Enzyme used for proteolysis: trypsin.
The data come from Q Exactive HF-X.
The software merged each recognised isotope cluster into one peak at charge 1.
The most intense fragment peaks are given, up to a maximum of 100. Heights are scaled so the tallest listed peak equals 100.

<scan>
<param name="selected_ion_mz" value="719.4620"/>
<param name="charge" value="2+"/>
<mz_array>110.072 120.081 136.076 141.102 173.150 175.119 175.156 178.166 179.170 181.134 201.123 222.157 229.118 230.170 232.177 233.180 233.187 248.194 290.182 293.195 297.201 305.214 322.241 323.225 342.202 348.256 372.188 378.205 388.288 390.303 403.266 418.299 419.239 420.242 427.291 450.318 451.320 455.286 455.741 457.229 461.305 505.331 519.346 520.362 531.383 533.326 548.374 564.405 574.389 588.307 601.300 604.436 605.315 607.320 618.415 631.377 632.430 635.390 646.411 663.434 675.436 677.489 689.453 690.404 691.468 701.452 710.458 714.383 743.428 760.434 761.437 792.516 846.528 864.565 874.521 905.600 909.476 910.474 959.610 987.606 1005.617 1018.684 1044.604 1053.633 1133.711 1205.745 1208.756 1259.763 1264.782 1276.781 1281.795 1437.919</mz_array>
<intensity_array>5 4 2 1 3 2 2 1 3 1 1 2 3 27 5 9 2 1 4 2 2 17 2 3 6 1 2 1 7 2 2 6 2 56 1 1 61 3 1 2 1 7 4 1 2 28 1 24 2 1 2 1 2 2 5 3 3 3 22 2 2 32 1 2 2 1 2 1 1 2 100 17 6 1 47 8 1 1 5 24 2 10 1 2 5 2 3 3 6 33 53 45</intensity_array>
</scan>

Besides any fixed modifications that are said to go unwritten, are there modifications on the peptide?
Yes. Present: a TMTpro tag on the N-terminus and a TMTpro tag on K7.

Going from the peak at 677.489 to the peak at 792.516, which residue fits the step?
Difference 115.027, in line with aspartate (D) (residue mass 115.027).

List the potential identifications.
(+304.21)-DLLDLIK(+304.21)
Conf.: probable, 85%
Other candidates: (+304.21)-DIIDIIK(+304.21) (outside chance, 15%)

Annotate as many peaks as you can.
y1 451.320
y2 564.405
y3 677.489
y4 792.516
y5 905.600
y6 1018.684
b1 420.242
b2 533.326
b3 646.411
b4 761.437
b5 874.521
b6 987.606
b4-H2O 743.428
a2 505.331
a3 618.415
a5 846.528
a6 959.610
precursor-H2O++ 710.458
precursor 1437.919
internal LD-CO 201.123
internal LD 229.118
internal LLD 342.202
internal LLDL 455.286
intact tag 305.214

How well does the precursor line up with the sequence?
theoretical_mz=719.4623; error=-0.4 ppm.